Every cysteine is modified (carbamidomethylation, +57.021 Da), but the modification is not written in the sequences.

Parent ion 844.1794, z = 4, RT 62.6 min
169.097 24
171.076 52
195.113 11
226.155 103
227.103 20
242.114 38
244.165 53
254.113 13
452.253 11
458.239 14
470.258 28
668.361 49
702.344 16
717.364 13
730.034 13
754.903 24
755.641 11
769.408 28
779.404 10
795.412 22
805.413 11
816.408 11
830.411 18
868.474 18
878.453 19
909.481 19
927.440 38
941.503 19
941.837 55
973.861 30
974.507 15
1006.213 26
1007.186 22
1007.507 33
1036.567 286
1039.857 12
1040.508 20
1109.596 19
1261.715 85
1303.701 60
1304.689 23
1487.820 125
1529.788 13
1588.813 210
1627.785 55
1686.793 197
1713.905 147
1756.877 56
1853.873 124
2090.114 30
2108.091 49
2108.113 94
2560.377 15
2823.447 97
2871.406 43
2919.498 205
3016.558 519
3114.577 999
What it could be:
1. STAPPPPS(+79.97)PEPKPPVTPEPEPKPAVTPTPEPK (0.50)
2. S(+79.97)TAPPPPSPEPKPPVTPEPEPKPAVTPTPEPK (0.20)
3. ST(+79.97)APPPPSPEPKPPVTPEPEPKPAVTPTPEPK (0.10)
4. STAPPPPSPEPKPPVT(+79.97)PEPEPKPAVTPTPEPK (0.05)
Too few site-determining ions to place the modification firmly.
Annotated peaks, assuming the first: 3114.577 = y29; 1036.567 = y10; 1713.905 = y16; 1487.820 = y14; 226.155 = y2-H2O; 2108.113 = y20; 1261.715 = y12; 244.165 = y2; 171.076 = b2-H2O; 668.361 = y6; 242.114 = b3-H2O; 2090.114 = y20-H2O; 470.258 = y4; 769.408 = y7; 169.097 = internal-AP; 1304.689 = b26-H3PO4²⁺; 227.103 = internal-PE; 1040.508 = b11-H3PO4; 868.474 = y8; 195.113 = internal-PP; 452.253 = y4-H2O; 779.404 = y29⁴⁺

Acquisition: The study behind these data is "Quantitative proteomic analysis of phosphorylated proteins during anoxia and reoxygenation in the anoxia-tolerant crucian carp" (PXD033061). The analysed material came from Carassius carassius. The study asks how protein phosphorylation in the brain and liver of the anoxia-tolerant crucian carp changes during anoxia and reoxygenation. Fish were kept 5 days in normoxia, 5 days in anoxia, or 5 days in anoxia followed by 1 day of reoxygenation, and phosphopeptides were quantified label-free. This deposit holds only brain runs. Experimental condition: material: brain; extract: phosphopeptides (TiO2 enrichment). The proteins were cleaved with trypsin. The instrument was Q Exactive.